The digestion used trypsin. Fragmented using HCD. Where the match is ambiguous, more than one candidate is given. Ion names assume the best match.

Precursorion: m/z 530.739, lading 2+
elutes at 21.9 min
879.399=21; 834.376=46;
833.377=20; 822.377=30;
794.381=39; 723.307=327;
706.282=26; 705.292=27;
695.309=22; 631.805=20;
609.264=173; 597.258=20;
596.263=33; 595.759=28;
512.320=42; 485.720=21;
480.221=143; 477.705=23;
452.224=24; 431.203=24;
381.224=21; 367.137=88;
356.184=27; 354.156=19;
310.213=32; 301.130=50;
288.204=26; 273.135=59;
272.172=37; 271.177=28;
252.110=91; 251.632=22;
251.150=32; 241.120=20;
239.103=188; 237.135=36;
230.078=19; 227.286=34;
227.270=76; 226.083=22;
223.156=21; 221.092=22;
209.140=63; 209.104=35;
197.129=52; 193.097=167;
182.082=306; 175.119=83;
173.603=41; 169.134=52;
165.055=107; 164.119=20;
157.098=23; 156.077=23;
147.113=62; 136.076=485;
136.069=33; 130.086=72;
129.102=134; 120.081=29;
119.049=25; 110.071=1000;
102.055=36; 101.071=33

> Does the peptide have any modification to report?
The answer is no.

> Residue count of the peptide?
Length: 9 residues.

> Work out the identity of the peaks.
110.07 = imm(H), 136.08 = imm(Y), 723.31 = b6, 182.08 = y1, 239.10 = y2, 609.26 = b5, 480.22 = b4, 129.10 = VG-CO internal, 252.11 = b2, 367.14 = b3, 794.38 = a7, 102.06 = imm(E), 822.38 = b7, 705.29 = b6-H2O, 706.28 = b6-NH3, 452.22 = a4, 157.10 = VG internal, 695.31 = a6, 221.09 = y2-H2O, 879.40 = b8, 230.08 = ND internal

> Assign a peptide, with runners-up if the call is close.
1) HNDLENVGY	confident

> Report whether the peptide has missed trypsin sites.
Zero missed sites.

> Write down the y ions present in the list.
y1 and y2.

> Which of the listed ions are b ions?
b2, b3, b4, b5, b6, b7 and b8.

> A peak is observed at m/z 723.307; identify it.
Peak at m/z 723.307, assigned b6: the first 6 residues (HNDLEN), charge 1+.